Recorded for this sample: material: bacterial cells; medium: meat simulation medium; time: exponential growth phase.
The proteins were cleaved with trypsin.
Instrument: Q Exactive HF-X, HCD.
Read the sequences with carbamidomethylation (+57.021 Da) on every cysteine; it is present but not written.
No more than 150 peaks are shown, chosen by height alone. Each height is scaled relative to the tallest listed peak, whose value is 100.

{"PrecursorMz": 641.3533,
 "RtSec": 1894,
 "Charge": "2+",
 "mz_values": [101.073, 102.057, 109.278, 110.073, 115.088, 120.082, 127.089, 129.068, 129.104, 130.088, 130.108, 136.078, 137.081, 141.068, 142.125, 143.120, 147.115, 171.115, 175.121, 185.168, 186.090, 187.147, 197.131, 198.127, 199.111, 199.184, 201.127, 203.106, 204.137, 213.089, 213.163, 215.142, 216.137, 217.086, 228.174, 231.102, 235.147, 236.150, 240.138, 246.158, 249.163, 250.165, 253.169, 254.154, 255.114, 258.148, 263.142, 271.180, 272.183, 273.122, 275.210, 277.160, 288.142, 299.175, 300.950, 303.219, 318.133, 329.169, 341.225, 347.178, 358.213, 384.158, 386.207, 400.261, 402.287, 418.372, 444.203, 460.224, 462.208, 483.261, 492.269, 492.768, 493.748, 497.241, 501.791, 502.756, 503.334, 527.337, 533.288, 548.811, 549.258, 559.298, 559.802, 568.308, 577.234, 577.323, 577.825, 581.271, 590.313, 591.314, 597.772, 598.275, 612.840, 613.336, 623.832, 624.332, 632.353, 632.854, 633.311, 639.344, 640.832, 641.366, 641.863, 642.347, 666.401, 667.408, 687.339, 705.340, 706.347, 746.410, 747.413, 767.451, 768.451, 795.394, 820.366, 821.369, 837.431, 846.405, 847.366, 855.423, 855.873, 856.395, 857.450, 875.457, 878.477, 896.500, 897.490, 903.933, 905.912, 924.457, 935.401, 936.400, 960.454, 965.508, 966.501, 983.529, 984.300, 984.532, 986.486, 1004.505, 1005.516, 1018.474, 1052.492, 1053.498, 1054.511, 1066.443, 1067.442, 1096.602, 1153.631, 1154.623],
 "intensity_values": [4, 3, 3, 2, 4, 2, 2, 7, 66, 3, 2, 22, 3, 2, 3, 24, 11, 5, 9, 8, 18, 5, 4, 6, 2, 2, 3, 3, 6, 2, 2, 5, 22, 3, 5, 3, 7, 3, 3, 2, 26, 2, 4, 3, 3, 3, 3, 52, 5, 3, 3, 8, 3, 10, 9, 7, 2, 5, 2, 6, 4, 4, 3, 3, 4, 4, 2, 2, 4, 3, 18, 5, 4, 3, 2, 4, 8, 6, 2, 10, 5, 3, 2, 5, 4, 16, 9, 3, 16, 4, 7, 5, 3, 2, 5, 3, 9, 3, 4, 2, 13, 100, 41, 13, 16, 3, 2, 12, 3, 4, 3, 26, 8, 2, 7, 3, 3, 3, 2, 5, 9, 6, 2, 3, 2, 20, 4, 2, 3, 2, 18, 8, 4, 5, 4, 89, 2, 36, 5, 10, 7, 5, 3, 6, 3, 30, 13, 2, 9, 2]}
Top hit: GAGISETYTVRK, secure
Elemental formula: C55H92N16O19; Mass error: +15.3 ppm; Intensity explained: 44%; Neutral mass: 1280.692 Da; Residues the ladder does not order: none
Peak annotations: {"101.073": "a2", "102.057": "Imm-E", "129.068": "b2", "129.104": "y1-H2O", "130.088": "y1-NH3", "130.108": "y1-H2O 13C", "136.078": "Imm-Y", "137.081": "Imm-Y 13C", "147.115": "y1", "186.090": "b3", "240.138": "internal GIS-H2O", "258.148": "internal GIS", "271.180": "a4", "272.183": "a4 13C", "299.175": "b4", "303.219": "y2", "318.133": "internal SET", "358.213": "a5", "386.207": "b5", "402.287": "y3", "483.261": "y8-H2O++", "492.269": "y8++", "492.768": "y8++ 13C", "497.241": "b6-H2O", "503.334": "y4", "548.811": "y9++", "559.298": "b11-H2O++", "559.802": "b11-H2O++ 13C", "577.323": "y10++", "577.825": "y10++ 13C", "612.840": "y11++", "613.336": "y11++ 13C", "632.353": "precursor-H2O++", "632.854": "precursor-H2O++ 13C", "666.401": "y5", "667.408": "y5 13C", "767.451": "y6", "768.451": "y6 13C", "878.477": "y7-H2O", "896.500": "y7", "965.508": "y8-H2O", "983.529": "y8", "984.532": "y8 13C", "1096.602": "y9", "1153.631": "y10"}